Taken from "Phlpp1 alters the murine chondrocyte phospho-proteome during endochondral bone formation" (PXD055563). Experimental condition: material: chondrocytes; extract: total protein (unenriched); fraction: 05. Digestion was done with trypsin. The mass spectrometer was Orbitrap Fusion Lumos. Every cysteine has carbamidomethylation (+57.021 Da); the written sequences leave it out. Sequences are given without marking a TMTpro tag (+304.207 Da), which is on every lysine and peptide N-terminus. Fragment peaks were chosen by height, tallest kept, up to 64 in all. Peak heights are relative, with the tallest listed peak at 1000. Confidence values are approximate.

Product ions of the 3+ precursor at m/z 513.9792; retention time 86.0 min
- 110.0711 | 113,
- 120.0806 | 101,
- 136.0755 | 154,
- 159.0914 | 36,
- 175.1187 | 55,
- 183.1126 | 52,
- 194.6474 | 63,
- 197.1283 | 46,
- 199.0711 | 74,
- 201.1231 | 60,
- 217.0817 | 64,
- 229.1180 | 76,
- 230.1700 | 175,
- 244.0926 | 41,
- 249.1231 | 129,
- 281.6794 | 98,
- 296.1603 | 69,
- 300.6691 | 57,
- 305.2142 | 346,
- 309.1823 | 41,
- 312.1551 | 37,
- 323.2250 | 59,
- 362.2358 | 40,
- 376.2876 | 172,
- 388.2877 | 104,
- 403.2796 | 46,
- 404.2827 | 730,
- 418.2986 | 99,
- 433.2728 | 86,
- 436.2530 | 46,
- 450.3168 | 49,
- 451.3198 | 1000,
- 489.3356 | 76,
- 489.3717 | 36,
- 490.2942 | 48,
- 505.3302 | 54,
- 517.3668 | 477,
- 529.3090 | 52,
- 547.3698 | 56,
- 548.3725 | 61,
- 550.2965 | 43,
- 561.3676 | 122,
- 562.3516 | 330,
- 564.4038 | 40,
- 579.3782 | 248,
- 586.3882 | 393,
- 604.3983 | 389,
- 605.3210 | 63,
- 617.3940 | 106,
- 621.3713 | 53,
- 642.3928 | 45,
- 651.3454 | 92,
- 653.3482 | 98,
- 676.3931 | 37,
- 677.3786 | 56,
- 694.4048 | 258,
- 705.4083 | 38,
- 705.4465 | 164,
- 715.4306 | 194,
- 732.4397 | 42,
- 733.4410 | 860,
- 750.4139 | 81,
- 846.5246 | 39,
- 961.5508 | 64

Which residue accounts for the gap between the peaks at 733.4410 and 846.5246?
The two peaks differ by 113.0836; this matches leucine or isoleucine (L/I), residue mass 113.0841.

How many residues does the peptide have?
Residue count: 8.

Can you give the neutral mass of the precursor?
First m/z − 1.00728, then × 3: 1538.916 Da.

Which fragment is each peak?
internal LS-H2O 183.1126
internal SE-H2O 199.0711
internal LS 201.1231
internal SE 217.0817
internal LD 229.1180
internal DQ 244.0926
y_2-NH3++ 281.6794
tag ion 305.2142
a_1+ 376.2876
b_1+ 404.2827
y_1+ 451.3198
a_2+ 489.3717
b_2+ 517.3668
y_2-H2O+ 561.3676
y_2-NH3+ 562.3516
y_2+ 579.3782
b_3-H2O+ 586.3882
b_3+ 604.3983
y_3-H2O+ 676.3931
y_3-NH3+ 677.3786
y_3+ 694.4048
a_4+ 705.4465
b_4-H2O+ 715.4306
b_4+ 733.4410
b_5+ 846.5246
b_6+ 961.5508

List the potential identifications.
VLSELDQK
Chance of being right: 99%
Alternatives: none close